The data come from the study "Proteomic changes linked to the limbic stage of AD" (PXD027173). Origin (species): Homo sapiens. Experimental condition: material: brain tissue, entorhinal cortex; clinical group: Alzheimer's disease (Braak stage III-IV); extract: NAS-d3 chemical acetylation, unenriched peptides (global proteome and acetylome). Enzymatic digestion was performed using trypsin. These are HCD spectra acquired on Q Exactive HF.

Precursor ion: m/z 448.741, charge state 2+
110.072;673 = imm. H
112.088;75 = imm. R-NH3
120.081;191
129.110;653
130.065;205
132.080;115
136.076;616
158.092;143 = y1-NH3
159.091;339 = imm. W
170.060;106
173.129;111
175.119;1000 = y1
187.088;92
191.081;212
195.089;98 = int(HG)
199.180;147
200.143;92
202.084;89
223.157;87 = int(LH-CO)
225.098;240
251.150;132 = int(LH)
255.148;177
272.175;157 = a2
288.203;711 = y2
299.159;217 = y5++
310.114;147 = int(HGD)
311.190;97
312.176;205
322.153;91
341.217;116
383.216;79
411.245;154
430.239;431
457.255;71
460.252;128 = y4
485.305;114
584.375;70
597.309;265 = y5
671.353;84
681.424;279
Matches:
  WLHGDLR | 95%
Modifications: none; Chemical formula: C41H61N13O10; Bonds covered: 4 of 6; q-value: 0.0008; Source protein: Methanethiol oxidase (SELENBP1, Q13228); Position in protein: 327-333; Cleavage: one end was not made by the enzyme; Residues whose order the peaks leave open: W1-L2, G4-D5